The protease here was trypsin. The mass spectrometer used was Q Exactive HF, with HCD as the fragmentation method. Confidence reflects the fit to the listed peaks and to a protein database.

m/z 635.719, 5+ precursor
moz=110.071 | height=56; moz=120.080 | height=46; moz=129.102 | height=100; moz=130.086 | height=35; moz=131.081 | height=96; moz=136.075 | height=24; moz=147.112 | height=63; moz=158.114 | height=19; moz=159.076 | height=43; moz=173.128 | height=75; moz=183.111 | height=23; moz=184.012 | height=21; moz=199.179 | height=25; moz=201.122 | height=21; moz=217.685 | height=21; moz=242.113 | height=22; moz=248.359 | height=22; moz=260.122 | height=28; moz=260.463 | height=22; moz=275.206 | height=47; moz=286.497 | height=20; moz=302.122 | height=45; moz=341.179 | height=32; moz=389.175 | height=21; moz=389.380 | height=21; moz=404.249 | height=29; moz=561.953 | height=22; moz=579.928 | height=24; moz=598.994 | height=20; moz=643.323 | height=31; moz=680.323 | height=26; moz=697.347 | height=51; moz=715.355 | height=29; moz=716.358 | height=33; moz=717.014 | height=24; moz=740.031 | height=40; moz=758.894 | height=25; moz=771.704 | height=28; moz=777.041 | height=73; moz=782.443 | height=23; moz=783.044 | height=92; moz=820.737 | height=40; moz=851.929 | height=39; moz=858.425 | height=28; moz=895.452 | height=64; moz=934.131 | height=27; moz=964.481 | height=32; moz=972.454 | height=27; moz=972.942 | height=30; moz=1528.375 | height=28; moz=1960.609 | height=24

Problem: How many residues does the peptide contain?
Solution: The peptide has 28 residues.

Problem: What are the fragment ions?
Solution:
mz,ion
147.112,y1
275.206,y2
404.249,y3
758.894,y13 2+
851.929,y14 2+
895.452,y15 2+
697.347,y17 3+
716.358,y18 3+
740.031,y19 3+
783.044,y20 3+
820.737,y21 3+
858.425,y22 3+
159.076,b2
260.122,b3
715.355,b7
129.102,y1-H2O
130.086,y1-NH3
242.113,b3-H2O
341.179,b4-H2O
131.081,a2
173.128,int(TV-CO)
183.111,int(TV-H2O)
201.122,int(TV)
110.071,immonium H
136.075,immonium Y

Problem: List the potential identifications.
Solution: SATVENLIEAGYHSWSNLLLRGEDDEKK
How sure: secure, 99%

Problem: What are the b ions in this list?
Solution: b2, b3 and b7.

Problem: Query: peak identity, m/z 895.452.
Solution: What appears at m/z 895.452 is y15 2+, namely the last 15 residues (SWSNLLLRGEDDEKK), charge 2+.

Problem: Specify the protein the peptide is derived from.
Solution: Cellulose synthase (AT9943_LOCUS21233, A0A7G2FHE6, Arabidopsis thaliana), residues 194 to 221 (other genes whose proteins hold it: 2).